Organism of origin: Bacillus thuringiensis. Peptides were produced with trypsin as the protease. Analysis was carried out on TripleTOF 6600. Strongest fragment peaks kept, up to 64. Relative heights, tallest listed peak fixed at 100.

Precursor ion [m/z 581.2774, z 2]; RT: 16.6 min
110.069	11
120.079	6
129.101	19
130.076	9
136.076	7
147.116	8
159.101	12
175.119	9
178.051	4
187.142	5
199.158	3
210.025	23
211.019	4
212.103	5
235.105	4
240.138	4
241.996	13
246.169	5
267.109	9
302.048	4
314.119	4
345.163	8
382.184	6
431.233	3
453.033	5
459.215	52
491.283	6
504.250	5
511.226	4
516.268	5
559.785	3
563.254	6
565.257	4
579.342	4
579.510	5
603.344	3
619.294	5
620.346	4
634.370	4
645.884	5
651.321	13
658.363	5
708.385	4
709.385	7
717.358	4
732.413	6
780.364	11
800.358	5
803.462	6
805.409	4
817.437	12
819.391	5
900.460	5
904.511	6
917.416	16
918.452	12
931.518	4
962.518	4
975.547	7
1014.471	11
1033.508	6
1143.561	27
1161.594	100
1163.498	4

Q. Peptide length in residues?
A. Residue count: 10.

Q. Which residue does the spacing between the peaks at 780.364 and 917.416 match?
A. Gap: 137.052 | Match: histidine (H) | Residue mass: 137.059

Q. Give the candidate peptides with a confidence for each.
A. FPHEFSGGQR - confident

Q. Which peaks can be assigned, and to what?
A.
175.119	y1+
504.250	y5+
651.321	y6+
780.364	y7+
917.416	y8+
459.215	y8++
1014.471	y9+
382.184	b3+
511.226	b4+
110.069	immonium H
120.079	immonium F

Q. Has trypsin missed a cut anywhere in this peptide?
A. The peptide contains none.

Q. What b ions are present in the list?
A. b3 and b4.

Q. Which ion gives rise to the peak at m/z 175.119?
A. Identity of m/z 175.119: y1+ - the last residue (R), charge 1+.

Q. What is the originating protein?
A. ABC transporter ATP-binding protein (COE48_11790, A0A9X6U0H4), residues 150 to 159; number of other genes with the same peptide: 8.